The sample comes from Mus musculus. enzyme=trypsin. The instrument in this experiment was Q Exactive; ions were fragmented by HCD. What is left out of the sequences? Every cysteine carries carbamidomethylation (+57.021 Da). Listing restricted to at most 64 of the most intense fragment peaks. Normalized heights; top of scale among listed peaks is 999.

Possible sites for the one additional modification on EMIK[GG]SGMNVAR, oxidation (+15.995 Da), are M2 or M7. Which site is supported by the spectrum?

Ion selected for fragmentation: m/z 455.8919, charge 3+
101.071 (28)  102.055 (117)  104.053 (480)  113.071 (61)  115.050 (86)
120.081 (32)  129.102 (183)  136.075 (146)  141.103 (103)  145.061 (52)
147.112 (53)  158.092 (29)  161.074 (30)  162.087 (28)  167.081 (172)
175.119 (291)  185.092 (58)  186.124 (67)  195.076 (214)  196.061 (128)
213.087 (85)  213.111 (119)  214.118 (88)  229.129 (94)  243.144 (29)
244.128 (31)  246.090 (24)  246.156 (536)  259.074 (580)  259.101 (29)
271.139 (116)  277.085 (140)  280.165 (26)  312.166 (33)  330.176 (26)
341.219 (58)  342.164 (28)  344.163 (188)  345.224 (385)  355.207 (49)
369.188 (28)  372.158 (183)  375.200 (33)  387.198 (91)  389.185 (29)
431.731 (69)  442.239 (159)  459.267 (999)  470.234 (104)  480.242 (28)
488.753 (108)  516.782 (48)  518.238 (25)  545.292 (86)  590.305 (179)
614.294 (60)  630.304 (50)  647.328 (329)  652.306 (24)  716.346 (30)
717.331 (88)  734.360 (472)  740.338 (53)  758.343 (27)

The location is M2: EM[Oxidation]IK[GG]SGMNVAR. Fits M2, not M7: y5 at 590.305, y6 at 647.328 and y7 at 734.360.

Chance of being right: 99%
Peak labels: 175.119 (y1); 246.156 (y2); 345.224 (y3); 459.267 (y4); 590.305 (y5); 647.328 (y6); 734.360 (y7); 488.753 (y8++); 545.292 (y9++); 277.085 (b2); 158.092 (y1-NH3); 229.129 (y2-NH3); 442.239 (y4-NH3); 630.304 (y6-NH3); 716.346 (y7-H2O); 717.331 (y7-NH3); 480.242 (y8-NH3++); 213.087 (b2-CH4SO); 259.074 (b2-H2O); 372.158 (b3-H2O); 614.294 (b4-H2O); 758.343 (b6-H2O); 102.055 (a1); 145.061 (int. SG); 186.124 (int. NV-CO); 214.118 (int. NV); 246.090 (int. MN); 312.166 (int. K[GG]S-H2O); 330.176 (int. K[GG]S); 369.188 (int. K[GG]SG-H2O); 387.198 (int. K[GG]SG); 518.238 (int. K[GG]SGM); 104.053 (immonium M)